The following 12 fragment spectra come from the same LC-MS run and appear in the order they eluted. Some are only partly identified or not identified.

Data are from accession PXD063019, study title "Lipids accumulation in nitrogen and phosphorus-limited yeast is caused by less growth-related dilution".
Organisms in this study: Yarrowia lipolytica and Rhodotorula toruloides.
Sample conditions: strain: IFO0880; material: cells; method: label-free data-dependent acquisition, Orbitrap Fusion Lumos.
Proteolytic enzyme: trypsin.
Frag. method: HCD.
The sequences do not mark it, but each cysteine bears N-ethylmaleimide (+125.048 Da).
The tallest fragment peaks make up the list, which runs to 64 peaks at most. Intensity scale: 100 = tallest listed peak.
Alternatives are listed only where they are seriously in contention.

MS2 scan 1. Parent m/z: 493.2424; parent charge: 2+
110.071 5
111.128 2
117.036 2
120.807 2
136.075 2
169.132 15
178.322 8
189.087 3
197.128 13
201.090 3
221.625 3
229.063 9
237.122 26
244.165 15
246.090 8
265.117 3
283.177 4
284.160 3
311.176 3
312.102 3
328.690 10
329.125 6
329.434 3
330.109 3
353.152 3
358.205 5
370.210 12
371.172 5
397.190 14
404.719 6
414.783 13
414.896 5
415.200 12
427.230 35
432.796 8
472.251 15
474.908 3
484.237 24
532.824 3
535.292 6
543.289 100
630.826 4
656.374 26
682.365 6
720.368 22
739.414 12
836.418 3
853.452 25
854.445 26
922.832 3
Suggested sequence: MN[Ammonia-loss]TIANNPK - 70%
Measured neutral mass: 984.470 Da
Matched peaks: 543.289 = y5, 656.374 = y6, 854.445 = y8, 484.237 = precursor-H2O^2+, 472.251 = y4, 244.165 = y2, 739.414 = y7-H2O, 370.210 = y7-H2O^2+, 328.690 = y6^2+, 229.063 = b2, 358.205 = y3, 836.418 = y8-H2O, 312.102 = b3-H2O, 330.109 = b3

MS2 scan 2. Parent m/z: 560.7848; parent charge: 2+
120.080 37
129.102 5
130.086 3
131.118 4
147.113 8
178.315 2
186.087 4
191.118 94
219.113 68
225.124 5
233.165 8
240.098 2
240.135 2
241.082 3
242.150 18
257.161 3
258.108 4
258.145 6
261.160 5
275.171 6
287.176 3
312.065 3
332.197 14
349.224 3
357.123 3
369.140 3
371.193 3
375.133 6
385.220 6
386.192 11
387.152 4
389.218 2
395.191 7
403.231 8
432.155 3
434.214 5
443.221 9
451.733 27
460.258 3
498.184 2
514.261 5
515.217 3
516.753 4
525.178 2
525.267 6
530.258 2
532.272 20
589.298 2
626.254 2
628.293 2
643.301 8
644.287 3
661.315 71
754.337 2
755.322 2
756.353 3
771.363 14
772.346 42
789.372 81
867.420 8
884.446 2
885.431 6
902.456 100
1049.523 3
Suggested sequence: AFLQEEQQK - 99%
Formula: C49H77N13O17
Calculated mass: 1119.5560 Da
Mass error: -0.9 ppm
Bonds covered: 8 of 8
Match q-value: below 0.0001
Measured neutral mass: 1119.555 Da
Matched peaks: 902.456 = y7, 191.118 = a2, 789.372 = y6, 661.315 = y5, 219.113 = b2, 772.346 = y6-NH3, 120.080 = imm. F, 451.733 = y7^2+, 532.272 = y4, 242.150 = internal LQ, 771.363 = y6-H2O, 332.197 = b3, 233.165 = internal FL-CO, 403.231 = y3, 643.301 = y5-H2O, 147.113 = y1, 395.191 = y6^2+, 275.171 = y2, 258.145 = y2-NH3, 525.267 = y8^2+, 885.431 = y7-NH3, 385.220 = y3-H2O, 129.102 = y1-H2O, 514.261 = y4-H2O, 261.160 = internal FL, 387.152 = internal QEE, 258.108 = internal QE, 516.753 = y8-NH3^2+, 644.287 = y5-NH3, 130.086 = y1-NH3, 257.161 = y2-H2O, 369.140 = internal QEE-H2O, 460.258 = b4, 371.193 = internal LQE, 1049.523 = y8, 240.098 = internal QE-H2O, 589.298 = b5, 389.218 = internal FLQ, 884.446 = y7-H2O

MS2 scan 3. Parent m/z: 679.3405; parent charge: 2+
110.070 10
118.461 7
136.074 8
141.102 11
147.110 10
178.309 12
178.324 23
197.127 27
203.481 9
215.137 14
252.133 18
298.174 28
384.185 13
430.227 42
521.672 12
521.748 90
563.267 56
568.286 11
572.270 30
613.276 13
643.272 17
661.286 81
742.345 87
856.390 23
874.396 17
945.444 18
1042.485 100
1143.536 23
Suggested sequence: ITTPANW[Oxidation]QPGEK - 70%
Measured neutral mass: 1356.666 Da
Matched peaks: 1042.485 = y9, 521.748 = y9^2+, 742.345 = y6-H2O, 563.267 = y10-H2O^2+, 430.227 = y4, 572.270 = y10^2+, 298.174 = b3-H2O, 197.127 = b2-H2O, 1143.536 = y10, 856.390 = y7-H2O, 945.444 = y8, 874.396 = y7, 215.137 = b2, 384.185 = internal TPAN, 147.110 = y1

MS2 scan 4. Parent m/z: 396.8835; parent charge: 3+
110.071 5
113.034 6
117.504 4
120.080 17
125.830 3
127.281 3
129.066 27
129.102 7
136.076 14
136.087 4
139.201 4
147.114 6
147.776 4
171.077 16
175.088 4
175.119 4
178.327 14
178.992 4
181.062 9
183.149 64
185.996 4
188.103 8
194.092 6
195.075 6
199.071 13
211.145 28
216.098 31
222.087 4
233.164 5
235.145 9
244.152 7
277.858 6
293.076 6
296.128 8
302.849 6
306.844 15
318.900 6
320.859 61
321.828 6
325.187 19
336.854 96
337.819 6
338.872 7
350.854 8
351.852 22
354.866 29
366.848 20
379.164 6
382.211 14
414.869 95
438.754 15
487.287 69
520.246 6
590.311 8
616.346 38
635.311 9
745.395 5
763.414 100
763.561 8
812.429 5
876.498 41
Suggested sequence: TNPLFESRPK - 99%
Formula: C53H85N15O16
Calculated mass: 1187.6299 Da
Mass error: -1.0 ppm
Bonds covered: 6 of 9
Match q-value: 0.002
Measured neutral mass: 1187.629 Da
Matched peaks: 763.414 = y6, 876.498 = y7, 616.346 = y5, 216.098 = b2, 325.187 = y8^3+, 120.080 = imm. F, 438.754 = y7^2+, 382.211 = y6^2+, 199.071 = b2-NH3, 235.145 = y4-H2O^2+, 296.128 = b3-NH3, 188.103 = a2, 244.152 = y4^2+, 129.102 = y1-H2O, 147.114 = y1

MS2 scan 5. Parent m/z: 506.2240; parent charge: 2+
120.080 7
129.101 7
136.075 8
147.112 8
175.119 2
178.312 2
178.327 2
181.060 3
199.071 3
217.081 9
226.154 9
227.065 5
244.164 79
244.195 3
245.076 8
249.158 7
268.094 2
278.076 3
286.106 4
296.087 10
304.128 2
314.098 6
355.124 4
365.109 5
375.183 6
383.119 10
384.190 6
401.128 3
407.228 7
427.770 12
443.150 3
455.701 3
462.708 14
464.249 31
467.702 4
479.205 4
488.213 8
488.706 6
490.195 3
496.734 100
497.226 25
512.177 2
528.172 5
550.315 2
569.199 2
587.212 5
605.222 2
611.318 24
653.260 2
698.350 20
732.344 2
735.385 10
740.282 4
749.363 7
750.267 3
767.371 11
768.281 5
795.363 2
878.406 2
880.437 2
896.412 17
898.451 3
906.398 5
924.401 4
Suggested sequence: DES[Dehydrated]SFGYPK - 90%
Formula: C46H62N10O16
Calculated mass: 1010.4345 Da
Mass error: -1.1 ppm
Bonds covered: 8 of 8
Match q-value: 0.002
Measured neutral mass: 1010.433 Da
Matched peaks: 244.164 = y2, 464.249 = y4, 611.318 = y5, 698.350 = y6, 896.412 = y8, 767.371 = y7, 296.087 = b3-H2O, 383.119 = b4-H2O, 226.154 = y2-H2O, 217.081 = a2, 147.112 = y1, 136.075 = imm. Y, 245.076 = b2, 120.080 = imm. F, 407.228 = y3, 749.363 = y7-H2O, 129.101 = y1-H2O, 384.190 = y7^2+, 375.183 = y7-H2O^2+, 314.098 = b3, 227.065 = b2-H2O, 768.281 = b7, 587.212 = b6-H2O, 740.282 = a7, 286.106 = a3, 199.071 = internal ES[Dehydrated], 750.267 = b7-H2O, 181.060 = internal ES[Dehydrated]-H2O, 401.128 = b4, 605.222 = b6, 878.406 = y8-H2O, 304.128 = internal S[Dehydrated]SF

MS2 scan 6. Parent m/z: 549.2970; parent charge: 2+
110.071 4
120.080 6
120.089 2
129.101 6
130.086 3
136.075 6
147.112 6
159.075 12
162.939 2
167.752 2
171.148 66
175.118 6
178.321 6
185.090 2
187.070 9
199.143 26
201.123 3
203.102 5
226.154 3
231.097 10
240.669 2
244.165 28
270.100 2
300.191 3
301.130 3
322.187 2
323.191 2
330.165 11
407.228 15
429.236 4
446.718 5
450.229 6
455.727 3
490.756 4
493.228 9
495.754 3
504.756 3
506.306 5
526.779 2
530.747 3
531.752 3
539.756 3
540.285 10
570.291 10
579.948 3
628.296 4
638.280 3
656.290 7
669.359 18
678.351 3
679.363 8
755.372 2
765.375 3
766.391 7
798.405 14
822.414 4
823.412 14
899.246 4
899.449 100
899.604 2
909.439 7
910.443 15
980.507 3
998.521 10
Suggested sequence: VVTEVYYPK - 99%
Formula: C53H80N10O15
Calculated mass: 1096.5805 Da
Mass error: -0.9 ppm
Bonds covered: 8 of 8
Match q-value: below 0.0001
Measured neutral mass: 1096.579 Da
Matched peaks: 899.449 = y7, 171.148 = a2, 244.165 = y2, 199.143 = b2, 669.359 = y5, 407.228 = y3, 798.405 = y6, 330.165 = internal VTE, 540.285 = precursor-H2O^2+, 998.521 = y8, 570.291 = y4, 231.097 = internal TE, 493.228 = internal TEVY, 136.075 = imm. Y, 129.101 = y1-H2O, 147.112 = y1, 450.229 = y7^2+, 203.102 = internal TE-CO, 490.756 = y8-H2O^2+, 429.236 = b4, 226.154 = y2-H2O, 201.123 = internal VT, 980.507 = y8-H2O, 300.191 = b3, 130.086 = y1-NH3

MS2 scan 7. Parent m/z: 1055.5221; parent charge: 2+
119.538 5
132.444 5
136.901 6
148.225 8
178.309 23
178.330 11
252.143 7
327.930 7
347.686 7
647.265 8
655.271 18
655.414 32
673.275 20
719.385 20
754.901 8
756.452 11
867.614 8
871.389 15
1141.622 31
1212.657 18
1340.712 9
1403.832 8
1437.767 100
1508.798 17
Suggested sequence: ASEGEQAPQAGQQ[Deamidated]ATPAQVLK - 45%; or ASEGEQAPQAGQ[Deamidated]QATPAQVLK - 45%
These differ only in where the modification sits.
Measured neutral mass: 2109.030 Da
Matched peaks (best match): 1437.767 = y14, 655.414 = y6, 1141.622 = y11, 719.385 = y14^2+, 673.275 = b7, 655.271 = b7-H2O, 1212.657 = y12, 1508.798 = y15, 756.452 = y7, 1340.712 = y13, 754.901 = y15^2+

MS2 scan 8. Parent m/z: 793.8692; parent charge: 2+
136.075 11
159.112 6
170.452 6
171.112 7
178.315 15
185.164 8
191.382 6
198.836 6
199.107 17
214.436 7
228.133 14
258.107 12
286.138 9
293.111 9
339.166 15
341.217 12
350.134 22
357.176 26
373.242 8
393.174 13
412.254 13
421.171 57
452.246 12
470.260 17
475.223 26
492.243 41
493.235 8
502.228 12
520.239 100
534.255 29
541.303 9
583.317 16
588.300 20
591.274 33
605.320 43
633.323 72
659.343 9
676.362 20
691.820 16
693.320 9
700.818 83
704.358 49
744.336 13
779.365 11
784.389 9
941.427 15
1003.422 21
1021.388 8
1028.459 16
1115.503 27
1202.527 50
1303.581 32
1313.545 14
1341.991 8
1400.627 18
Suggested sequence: VSPTSSSFTAEQW[Dioxidation]K - 85%
Formula: C69H103N17O26
Calculated mass: 1585.7260 Da
Mass error: -1.4 ppm
Bonds covered: 9 of 13
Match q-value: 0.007
Measured neutral mass: 1585.724 Da
Matched peaks: 700.818 = y12^2+, 1202.527 = y10, 1303.581 = y11, 1115.503 = y9, 1400.627 = y12, 691.820 = y12-H2O^2+, 1028.459 = y8, 941.427 = y7, 744.336 = y13^2+, 693.320 = y5, 286.138 = internal SPT, 493.235 = y3, 159.112 = a2

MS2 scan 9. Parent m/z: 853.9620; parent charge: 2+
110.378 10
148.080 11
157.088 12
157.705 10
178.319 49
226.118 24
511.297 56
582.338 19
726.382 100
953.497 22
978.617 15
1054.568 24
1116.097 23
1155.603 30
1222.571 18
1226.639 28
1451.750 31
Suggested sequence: AALPQATTNSGLAPPAAR - 90%
Formula: C73H123N23O24
Calculated mass: 1705.9111 Da
Mass error: -1.0 ppm
Bonds covered: 7 of 17
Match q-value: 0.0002
Measured neutral mass: 1705.909 Da
Matched peaks: 726.382 = y15^2+, 511.297 = y5, 1451.750 = y15, 1155.603 = y12, 1226.639 = y13, 1054.568 = y11, 226.118 = internal PQ, 953.497 = y10, 582.338 = y6

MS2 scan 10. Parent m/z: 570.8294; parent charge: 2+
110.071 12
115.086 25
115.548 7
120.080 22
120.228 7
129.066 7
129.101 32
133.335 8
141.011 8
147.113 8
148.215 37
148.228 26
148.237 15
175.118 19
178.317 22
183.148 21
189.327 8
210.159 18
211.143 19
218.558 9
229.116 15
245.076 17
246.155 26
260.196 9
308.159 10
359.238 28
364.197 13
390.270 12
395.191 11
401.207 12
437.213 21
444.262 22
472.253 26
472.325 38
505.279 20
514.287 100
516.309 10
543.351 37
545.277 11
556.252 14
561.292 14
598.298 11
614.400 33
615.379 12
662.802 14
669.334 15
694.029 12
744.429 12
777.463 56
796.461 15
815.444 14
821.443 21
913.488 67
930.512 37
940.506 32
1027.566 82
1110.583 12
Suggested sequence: LPH[Oxidation]YAALLAR - 90%
Formula: C53H85N15O13
Calculated mass: 1139.6451 Da
Mass error: -0.8 ppm
Bonds covered: 9 of 9
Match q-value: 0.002
Measured neutral mass: 1139.644 Da
Matched peaks: 514.287 = y9^2+, 1027.566 = y9, 913.488 = y8-NH3, 777.463 = y7, 472.325 = y4, 930.512 = y8, 543.351 = y5, 614.400 = y6, 359.238 = y3, 246.155 = y2, 183.148 = a2, 175.118 = y1, 211.143 = b2, 669.334 = b6, 556.252 = internal PH[Oxidation]YAA, 364.197 = b3, 110.071 = imm. H, 598.298 = b5

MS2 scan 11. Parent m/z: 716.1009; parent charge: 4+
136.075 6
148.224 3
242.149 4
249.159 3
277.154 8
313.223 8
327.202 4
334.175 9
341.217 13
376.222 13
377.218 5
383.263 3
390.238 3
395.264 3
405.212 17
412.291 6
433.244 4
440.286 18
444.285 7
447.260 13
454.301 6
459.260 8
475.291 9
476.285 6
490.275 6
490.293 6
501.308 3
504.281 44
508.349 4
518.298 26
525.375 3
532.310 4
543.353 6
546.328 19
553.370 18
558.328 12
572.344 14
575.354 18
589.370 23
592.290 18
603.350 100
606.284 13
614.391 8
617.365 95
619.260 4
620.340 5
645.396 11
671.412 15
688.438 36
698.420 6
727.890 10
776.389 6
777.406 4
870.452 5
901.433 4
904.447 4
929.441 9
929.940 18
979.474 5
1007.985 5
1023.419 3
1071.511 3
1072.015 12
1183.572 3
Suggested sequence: not identified
Measured neutral mass: 2860.374 Da

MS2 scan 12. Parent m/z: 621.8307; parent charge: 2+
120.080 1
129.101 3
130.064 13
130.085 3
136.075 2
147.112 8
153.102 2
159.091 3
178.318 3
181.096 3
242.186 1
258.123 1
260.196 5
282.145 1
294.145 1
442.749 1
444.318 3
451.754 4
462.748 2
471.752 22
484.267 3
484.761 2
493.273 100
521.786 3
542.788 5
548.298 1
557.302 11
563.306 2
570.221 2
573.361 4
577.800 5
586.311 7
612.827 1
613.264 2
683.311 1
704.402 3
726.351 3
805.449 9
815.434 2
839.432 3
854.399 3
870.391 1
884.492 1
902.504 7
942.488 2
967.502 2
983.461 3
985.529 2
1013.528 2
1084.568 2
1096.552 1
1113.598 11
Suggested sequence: AWT[Dehydrated]PTMEALLK - 90%
Formula: C58H91N13O15S
Calculated mass: 1241.6478 Da
Mass error: -0.8 ppm
Bonds covered: 10 of 10
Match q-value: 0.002
Measured neutral mass: 1241.647 Da
Matched peaks: 493.273 = y9^2+, 805.449 = y7, 147.112 = y1, 586.311 = y10^2+, 902.504 = y8, 260.196 = y2, 577.800 = y10-NH3^2+, 451.754 = y8^2+, 573.361 = y5, 129.101 = y1-H2O, 181.096 = internal T[Dehydrated]P, 704.402 = y6, 484.267 = y9-H2O^2+, 159.091 = imm. W, 130.085 = y1-NH3, 444.318 = y4, 983.461 = b9, 985.529 = y9, 484.761 = y9-NH3^2+, 153.102 = internal T[Dehydrated]P-CO, 442.749 = y8-H2O^2+, 258.123 = b2, 612.827 = precursor-H2O^2+, 870.391 = b8, 282.145 = internal T[Dehydrated]PT, 242.186 = y2-H2O, 884.492 = y8-H2O, 1096.552 = b10